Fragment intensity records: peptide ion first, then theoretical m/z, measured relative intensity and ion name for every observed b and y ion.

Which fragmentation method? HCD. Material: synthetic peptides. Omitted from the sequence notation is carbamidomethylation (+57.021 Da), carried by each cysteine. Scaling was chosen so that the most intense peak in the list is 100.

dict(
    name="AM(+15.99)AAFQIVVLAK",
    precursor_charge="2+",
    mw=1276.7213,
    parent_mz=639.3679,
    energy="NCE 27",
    msms=[(147.1128, 7, "y1"), (218.1499, 12, "y2"), (219.0798, 55, "b2"), (290.1169, 53, "b3"), (331.2340, 16, "y3"), (361.1540, 26, "b4"), (430.3024, 14, "y4"), (459.2946, 3, "y8++"), (508.2224, 7, "b5"), (529.3708, 14, "y5"), (603.8494, 10, "y11++"), (636.2810, 3, "b6"), (642.4549, 15, "y6"), (749.3651, 5, "b7"), (770.5134, 26, "y7"), (848.4335, 5, "b8"), (917.5818, 66, "y8"), (947.5019, 4, "b9"), (988.6190, 43, "y9"), (1059.6561, 100, "y10")]
)

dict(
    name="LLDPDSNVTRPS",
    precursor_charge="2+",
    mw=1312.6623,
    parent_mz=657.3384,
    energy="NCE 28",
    msms=[(203.1026, 23, "y2"), (227.1754, 50, "b2"), (342.2024, 62, "b3"), (359.2037, 9, "y3"), (460.2514, 21, "y4"), (486.7409, 100, "y9++"), (544.2543, 40, "y10++"), (556.2908, 3, "b10++"), (559.3198, 7, "y5"), (600.7964, 2, "y11++"), (673.3628, 7, "y6"), (760.3948, 11, "y7"), (854.4254, 1, "b8"), (875.4218, 6, "y8"), (955.4731, 1, "b9"), (972.4745, 57, "y9"), (1087.5015, 36, "y10"), (1111.5742, 4, "b10"), (1200.5854, 2, "y11")]
)

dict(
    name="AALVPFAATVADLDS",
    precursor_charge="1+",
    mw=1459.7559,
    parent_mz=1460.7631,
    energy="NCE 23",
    msms=[(256.1656, 2, "b3"), (355.2340, 5, "b4"), (452.2867, 1, "b5"), (599.3552, 4, "b6"), (670.3923, 16, "b7"), (720.3410, 4, "y7"), (741.4294, 27, "b8"), (791.3781, 5, "y8"), (842.4771, 30, "b9"), (862.4153, 7, "y9"), (941.5455, 42, "b10"), (1012.5826, 30, "b11"), (1106.5364, 100, "y11"), (1127.6095, 35, "b12"), (1205.6049, 9, "y12"), (1240.6936, 41, "b13"), (1318.6890, 3, "y13"), (1355.7206, 28, "b14")]
)

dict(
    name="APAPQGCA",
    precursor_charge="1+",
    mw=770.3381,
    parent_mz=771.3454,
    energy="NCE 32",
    msms=[(169.0972, 6, "b2"), (240.1343, 4, "b3"), (250.0856, 3, "y2"), (307.1071, 3, "y3"), (337.1870, 3, "b4"), (435.1656, 5, "y4"), (465.2456, 5, "b5"), (522.2671, 5, "b6"), (532.2184, 100, "y5"), (603.2555, 14, "y6"), (682.2977, 5, "b7"), (700.3083, 12, "y7")]
)

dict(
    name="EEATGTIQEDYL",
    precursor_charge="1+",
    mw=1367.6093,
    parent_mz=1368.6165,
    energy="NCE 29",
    msms=[(259.0925, 14, "b2"), (295.1652, 16, "y2"), (330.1296, 33, "b3"), (410.1922, 12, "y3"), (431.1772, 21, "b4"), (488.1987, 23, "b5"), (539.2347, 19, "y4"), (589.2464, 91, "b6"), (667.2933, 100, "y5"), (702.3304, 77, "b7"), (780.3774, 33, "y6"), (830.3890, 56, "b8"), (959.4316, 28, "b9"), (1039.4943, 28, "y9"), (1074.4586, 53, "b10"), (1237.5219, 16, "b11")]
)

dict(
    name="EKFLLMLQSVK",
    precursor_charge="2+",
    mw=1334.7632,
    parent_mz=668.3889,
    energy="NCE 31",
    msms=[(147.1128, 13, "y1"), (246.1812, 5, "y2"), (258.1448, 23, "b2"), (333.2133, 18, "y3"), (405.2133, 45, "b3"), (461.2718, 15, "y4"), (518.2973, 12, "b4"), (574.3559, 29, "y5"), (603.8676, 15, "y10++"), (631.3813, 5, "b5"), (705.3964, 72, "y6"), (762.4219, 3, "b6"), (818.4804, 97, "y7"), (875.5059, 2, "b7"), (931.5645, 73, "y8"), (1003.5645, 2, "b8"), (1078.6329, 100, "y9")]
)

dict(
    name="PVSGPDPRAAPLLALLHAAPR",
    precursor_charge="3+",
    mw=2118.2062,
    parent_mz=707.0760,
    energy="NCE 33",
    msms=[(175.1190, 3, "y1"), (197.1284, 13, "b2"), (272.1717, 5, "y2"), (276.1561, 15, "y5++"), (284.1605, 6, "b3"), (332.6981, 3, "y6++"), (341.1819, 3, "b4"), (343.2088, 5, "y3"), (389.2401, 3, "y7++"), (414.2459, 17, "y4"), (424.7587, 2, "y8++"), (474.7485, 2, "b10++"), (481.3007, 1, "y9++"), (551.3049, 29, "y5"), (553.2617, 11, "b6"), (579.8170, 8, "b12++"), (636.3589, 10, "b13++"), (664.3889, 18, "y6"), (671.8775, 14, "b14++"), (728.4196, 2, "b15++"), (777.4730, 10, "y7"), (783.9832, 100, "y15++"), (848.5101, 12, "y8"), (890.0230, 2, "y17++"), (918.5338, 4, "y18++"), (948.4897, 3, "b10"), (961.5942, 5, "y9"), (962.0498, 27, "y19++"), (1011.5840, 7, "y20++"), (1074.6782, 1, "y10"), (1158.6266, 5, "b12"), (1171.7310, 3, "y11"), (1271.7107, 1, "b13"), (1313.8052, 1, "y13"), (1342.7478, 3, "b14"), (1568.9159, 1, "b16")]
)

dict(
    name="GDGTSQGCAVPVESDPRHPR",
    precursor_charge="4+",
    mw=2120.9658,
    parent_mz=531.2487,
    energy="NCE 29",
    msms=[(175.1190, 1, "y1"), (331.1248, 1, "b4"), (331.6959, 56, "y5++"), (397.2073, 3, "y10+++"), (409.2306, 1, "y3"), (432.7254, 1, "y7++"), (497.2467, 3, "y8++"), (546.7809, 2, "y9++"), (595.3073, 100, "y10++"), (644.8415, 2, "y11++"), (662.3845, 8, "y5"), (680.3600, 3, "y12++"), (760.3754, 1, "y13++"), (763.2675, 3, "b8"), (788.8861, 2, "y14++"), (834.3047, 10, "b9"), (933.3730, 2, "b10")]
)

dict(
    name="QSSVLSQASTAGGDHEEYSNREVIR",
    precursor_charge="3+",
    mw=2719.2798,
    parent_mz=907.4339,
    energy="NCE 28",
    msms=[(175.1190, 9, "y1"), (216.0979, 14, "b2"), (402.1983, 9, "b4"), (716.3524, 37, "y11++"), (802.3766, 9, "y13++"), (830.8873, 14, "y14++"), (866.4059, 17, "y15++"), (916.9297, 11, "y16++"), (960.4457, 51, "y17++"), (995.9643, 57, "y18++"), (1059.9935, 31, "y19++"), (1103.5096, 100, "y20++"), (1160.0516, 60, "y21++"), (1209.5858, 14, "y22++"), (1253.1018, 23, "y23++"), (1296.6179, 9, "y24++")]
)

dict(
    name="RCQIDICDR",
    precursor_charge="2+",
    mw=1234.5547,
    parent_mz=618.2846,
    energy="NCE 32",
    msms=[(175.1190, 78, "y1"), (290.1459, 5, "y2"), (317.1390, 4, "b2"), (337.1580, 4, "b5++"), (445.1976, 4, "b3"), (450.1765, 4, "y3"), (558.2817, 10, "b4"), (563.2606, 87, "y4"), (673.3086, 100, "b5"), (678.2875, 9, "y5"), (786.3927, 16, "b6"), (791.3716, 7, "y6"), (919.4302, 9, "y7"), (946.4233, 6, "b7"), (1061.4503, 39, "b8"), (1079.4608, 22, "y8")]
)